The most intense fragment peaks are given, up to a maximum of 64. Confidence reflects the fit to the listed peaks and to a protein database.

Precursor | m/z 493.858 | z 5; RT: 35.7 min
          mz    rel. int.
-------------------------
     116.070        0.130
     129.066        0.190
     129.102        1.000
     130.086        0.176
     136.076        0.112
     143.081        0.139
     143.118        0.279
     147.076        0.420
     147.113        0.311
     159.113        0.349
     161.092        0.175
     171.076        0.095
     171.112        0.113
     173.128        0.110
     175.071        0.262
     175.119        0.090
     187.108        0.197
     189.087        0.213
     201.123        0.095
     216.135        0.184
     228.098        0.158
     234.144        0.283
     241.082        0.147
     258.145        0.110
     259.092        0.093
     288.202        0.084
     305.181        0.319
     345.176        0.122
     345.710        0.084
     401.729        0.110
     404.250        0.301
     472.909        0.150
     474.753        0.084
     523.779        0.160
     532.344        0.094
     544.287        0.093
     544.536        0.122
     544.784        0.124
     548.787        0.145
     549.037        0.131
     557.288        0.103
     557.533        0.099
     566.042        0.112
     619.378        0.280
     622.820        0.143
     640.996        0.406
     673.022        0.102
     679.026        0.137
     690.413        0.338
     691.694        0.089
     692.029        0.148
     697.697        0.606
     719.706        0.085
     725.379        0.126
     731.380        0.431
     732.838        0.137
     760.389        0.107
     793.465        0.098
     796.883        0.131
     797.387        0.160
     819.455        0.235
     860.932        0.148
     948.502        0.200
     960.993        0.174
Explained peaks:
129.102 → y1-H2O
130.086 → y1-NH3
143.118 → internal GL-CO
147.076 → internal SS-CO
147.113 → y1
159.113 → a2
161.092 → internal ST-CO
171.076 → internal ST-H2O
171.112 → internal GL
173.128 → internal LS-CO
175.071 → internal SS
187.108 → b2
189.087 → internal ST
201.123 → internal LS
216.135 → y2-H2O
234.144 → y2
241.082 → internal EE-H2O
258.145 → internal KE
259.092 → internal EE
305.181 → y3
345.710 → y7^2
404.250 → y4
474.753 → y9^2
532.344 → y5
619.378 → y6
640.996 → y17^3
690.413 → y7
697.697 → y19^3
731.380 → y20^3
732.838 → y13^2
760.389 → y21^3
796.883 → y14^2
797.387 → y14^2+i
819.455 → y8
860.932 → y15^2
948.502 → y9
960.993 → y17^2
Plausible peptides:
1. VSSTGLSLKKEEEEEEASKVASK | 99%
Modifications: none; Molecular formula: C103H177N27O42; Calculated mass: 2464.2544 Da; Source protein: Alpha-internexin (INA, Q16352); Taxon: Homo sapiens; Residues whose order the peaks leave open: V1-S2, G5-L6, S7-L8

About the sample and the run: Source species: Homo sapiens. Sample conditions: clinical group: histologically normal; time: adult; material: frontal cortex; extract: basic reversed-phase peptide fractionation; method: basic reversed-phase fractionation, LTQ Orbitrap Elite; fraction: 12. Proteins were digested with trypsin. Peptide fragmentation: HCD.